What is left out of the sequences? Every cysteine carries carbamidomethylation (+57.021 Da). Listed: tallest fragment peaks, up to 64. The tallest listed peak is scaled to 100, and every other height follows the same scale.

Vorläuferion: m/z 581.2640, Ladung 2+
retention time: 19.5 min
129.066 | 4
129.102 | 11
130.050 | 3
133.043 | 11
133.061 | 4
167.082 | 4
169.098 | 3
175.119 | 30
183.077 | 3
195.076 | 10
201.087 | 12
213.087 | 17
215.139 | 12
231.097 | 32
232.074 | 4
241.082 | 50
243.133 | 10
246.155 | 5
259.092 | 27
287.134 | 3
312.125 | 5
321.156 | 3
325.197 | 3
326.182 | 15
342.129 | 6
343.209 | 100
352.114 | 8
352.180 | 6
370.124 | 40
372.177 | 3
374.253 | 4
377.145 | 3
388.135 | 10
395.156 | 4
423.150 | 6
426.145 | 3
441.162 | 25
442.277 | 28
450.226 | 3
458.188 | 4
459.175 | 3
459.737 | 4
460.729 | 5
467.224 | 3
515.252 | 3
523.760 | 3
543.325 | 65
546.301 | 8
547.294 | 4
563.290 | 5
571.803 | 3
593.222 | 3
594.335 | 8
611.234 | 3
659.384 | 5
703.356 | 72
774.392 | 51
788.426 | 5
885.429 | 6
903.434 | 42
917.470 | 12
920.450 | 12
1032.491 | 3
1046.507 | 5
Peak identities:
175.119  y1
246.155  y2
343.209  y3
442.277  y4
543.325  y5
703.356  y6
352.180  y6^2+
774.392  y7
903.434  y8
259.092  b2
388.135  b3
459.175  b4
325.197  y3-18
326.182  y3-17
885.429  y8-18
241.082  b2-18
370.124  b3-18
441.162  b4-18
231.097  a2
169.098  internal PA
183.077  internal EA-18
201.087  internal EA
232.074  internal AC
133.043  Imm-C(cam)
Sequence: EEEACTVPAR (confident, 99%)
Modified residues: only the fixed ones; Chemical formula: C46H76N14O19S; Mass error: +0.2 ppm; Share of listed intensity explained: 74%; Bond coverage: 8 of 9; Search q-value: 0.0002; Neutral mass: 1160.513 Da

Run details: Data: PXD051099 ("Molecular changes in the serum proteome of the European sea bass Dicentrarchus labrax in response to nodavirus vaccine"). Sample source (organism): Dicentrarchus labrax. Sample details: material: blood serum. Proteins were subjected to digestion with trypsin. Instrument | Orbitrap Exploris 480.